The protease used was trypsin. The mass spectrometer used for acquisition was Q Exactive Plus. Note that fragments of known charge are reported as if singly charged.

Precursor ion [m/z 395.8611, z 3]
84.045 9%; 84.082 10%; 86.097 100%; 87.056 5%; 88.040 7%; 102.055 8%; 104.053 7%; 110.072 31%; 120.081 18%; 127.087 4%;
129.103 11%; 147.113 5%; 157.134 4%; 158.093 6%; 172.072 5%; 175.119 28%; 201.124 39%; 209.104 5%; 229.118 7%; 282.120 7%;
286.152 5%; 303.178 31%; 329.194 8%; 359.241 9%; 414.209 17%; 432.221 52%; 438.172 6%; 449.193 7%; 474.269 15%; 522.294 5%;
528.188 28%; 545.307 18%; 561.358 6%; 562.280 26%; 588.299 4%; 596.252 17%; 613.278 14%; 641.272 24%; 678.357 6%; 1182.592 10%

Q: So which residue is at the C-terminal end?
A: Arginine (R)

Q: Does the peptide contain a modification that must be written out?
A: The answer is no.

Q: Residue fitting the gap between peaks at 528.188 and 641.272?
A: Gap of 113.084 observed, consistent with residue mass 113.084 for leucine or isoleucine (L/I).

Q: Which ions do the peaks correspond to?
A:
  86.10 imm(L/I)
  432.22 y3
  201.12 int DL-CO
  110.07 imm(H)
  303.18 y2
  175.12 y1
  528.19 b5
  641.27 b6
  545.31 y4
  414.21 y3-H2O
  613.28 a6
  84.05 imm(E-H2O)
  102.06 imm(E)
  229.12 int DL
  88.04 imm(D)
  104.05 imm(M)
  282.12 b3
  158.09 y1-NH3
  286.15 y2-NH3

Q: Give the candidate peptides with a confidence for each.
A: {"GSHMDLLEQR": "99%"}

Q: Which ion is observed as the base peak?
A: Assignment for m/z 86.097: imm(L/I), i.e. the immonium ion of leucine or isoleucine.